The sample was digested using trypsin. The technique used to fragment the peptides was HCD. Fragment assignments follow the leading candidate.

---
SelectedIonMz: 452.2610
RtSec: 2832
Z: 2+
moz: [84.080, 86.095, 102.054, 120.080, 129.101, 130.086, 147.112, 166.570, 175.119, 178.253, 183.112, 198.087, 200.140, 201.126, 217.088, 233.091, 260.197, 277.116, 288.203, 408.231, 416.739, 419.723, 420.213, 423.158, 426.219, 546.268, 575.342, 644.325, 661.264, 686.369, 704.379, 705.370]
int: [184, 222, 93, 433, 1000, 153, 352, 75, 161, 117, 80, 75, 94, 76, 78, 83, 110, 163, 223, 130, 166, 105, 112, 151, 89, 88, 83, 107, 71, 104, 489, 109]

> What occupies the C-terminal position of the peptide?
K, lysine.

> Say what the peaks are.
y1 (147.112), y2 (260.197), y5 (575.342), y6 (704.379), y7++ (416.739), b2 (200.140), b6 (644.325), y1-H2O (129.101), y1-NH3 (130.086), y6-H2O (686.369), y7-NH3++ (408.231), b2-NH3 (183.112), K-NH3 immonium (84.080), L/I immonium (86.095), E immonium (102.054)

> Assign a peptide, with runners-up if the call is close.
AKEDSLIK (90%)

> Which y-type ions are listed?
y1, y2, y5, y6 and y7.